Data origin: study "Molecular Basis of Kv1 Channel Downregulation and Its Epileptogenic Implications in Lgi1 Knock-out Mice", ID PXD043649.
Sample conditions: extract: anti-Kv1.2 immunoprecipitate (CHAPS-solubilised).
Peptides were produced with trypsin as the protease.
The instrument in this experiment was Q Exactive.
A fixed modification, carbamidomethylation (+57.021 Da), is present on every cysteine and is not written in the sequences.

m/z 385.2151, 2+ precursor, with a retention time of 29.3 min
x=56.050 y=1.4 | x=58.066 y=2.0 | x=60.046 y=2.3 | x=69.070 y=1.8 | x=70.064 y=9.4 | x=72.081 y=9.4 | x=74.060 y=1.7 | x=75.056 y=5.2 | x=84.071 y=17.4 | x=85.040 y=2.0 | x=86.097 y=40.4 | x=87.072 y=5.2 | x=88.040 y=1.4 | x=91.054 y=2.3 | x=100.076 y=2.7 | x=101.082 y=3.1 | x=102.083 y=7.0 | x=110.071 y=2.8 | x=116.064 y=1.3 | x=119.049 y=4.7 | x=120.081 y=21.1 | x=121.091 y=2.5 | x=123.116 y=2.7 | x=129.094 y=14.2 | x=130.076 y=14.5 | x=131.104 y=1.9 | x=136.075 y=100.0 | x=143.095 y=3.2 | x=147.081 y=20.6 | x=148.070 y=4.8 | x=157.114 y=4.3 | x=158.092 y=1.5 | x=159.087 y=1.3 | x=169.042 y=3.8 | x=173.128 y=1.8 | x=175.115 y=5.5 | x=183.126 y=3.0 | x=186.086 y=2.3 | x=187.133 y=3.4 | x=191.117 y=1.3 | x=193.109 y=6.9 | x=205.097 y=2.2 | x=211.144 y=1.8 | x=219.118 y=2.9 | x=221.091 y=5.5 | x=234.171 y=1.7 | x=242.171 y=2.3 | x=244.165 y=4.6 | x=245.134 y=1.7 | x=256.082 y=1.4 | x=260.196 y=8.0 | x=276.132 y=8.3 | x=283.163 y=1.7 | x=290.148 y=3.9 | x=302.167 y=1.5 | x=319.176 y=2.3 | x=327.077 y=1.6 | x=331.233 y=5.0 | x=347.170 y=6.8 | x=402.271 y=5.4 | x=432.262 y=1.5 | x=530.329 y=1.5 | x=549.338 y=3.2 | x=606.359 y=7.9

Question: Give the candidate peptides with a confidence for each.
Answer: YGFAALK
Assignment confidence: 98%

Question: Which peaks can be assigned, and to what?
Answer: 260.196 = y2, 331.233 = y3, 402.271 = y4, 549.338 = y5, 606.359 = y6, 221.091 = b2, 205.097 = internal GF, 276.132 = internal GFA, 290.148 = internal FAA, 347.170 = internal GFAA, 86.097 = L/I immonium, 120.081 = F immonium, 136.075 = Y immonium

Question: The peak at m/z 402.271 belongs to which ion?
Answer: What appears at m/z 402.271 is y4, namely the last 4 residues (AALK), charge 1+.

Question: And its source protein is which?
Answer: Xylosyl- and glucuronyltransferase LARGE1 (Large1, Q9Z1M7), residues 742 to 748.